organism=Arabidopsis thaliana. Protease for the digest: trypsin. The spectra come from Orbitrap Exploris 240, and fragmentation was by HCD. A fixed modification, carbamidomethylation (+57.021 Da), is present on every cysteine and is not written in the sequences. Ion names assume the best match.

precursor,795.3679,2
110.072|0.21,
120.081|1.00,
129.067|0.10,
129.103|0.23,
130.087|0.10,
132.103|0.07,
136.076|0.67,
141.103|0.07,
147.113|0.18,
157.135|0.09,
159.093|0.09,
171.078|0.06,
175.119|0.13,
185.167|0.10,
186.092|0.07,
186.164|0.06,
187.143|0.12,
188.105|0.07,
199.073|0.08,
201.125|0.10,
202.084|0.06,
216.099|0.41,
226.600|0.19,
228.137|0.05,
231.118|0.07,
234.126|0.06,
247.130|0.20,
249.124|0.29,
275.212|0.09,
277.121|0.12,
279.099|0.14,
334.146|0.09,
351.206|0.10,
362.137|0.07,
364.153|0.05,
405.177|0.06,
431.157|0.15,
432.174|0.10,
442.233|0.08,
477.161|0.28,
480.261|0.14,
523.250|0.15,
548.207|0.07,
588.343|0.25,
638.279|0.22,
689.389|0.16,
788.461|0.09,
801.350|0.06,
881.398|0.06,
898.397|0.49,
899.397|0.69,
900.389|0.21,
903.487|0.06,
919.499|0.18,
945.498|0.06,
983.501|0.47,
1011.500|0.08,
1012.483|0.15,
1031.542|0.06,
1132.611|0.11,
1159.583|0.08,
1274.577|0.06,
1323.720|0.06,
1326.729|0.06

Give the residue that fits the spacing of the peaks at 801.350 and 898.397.
That is a gap of 97.047, so it matches proline (P) (residue mass 97.053).

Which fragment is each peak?
y1 +K (147.113), y3 +GF (351.206), y5 +GD (523.250), y6 +N(+0.98) (638.279), y7 +Y (801.350), y8 +P (898.397), b2 +TN (216.099), b4 +TD (432.174), y1-H2O (129.103), y1-NH3 (130.087), b2-NH3 (199.073), a2 (188.105), int. TDF (364.153), imm F (120.081), imm Y (136.076)

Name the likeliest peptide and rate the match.
  TNTDFLPYN(+0.98)GDGFK, 99%

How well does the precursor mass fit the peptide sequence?
The calculated m/z equals 795.3596; accordingly, the error equals +10.5 ppm.

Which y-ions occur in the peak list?
y1, y3, y5, y6, y7 and y8.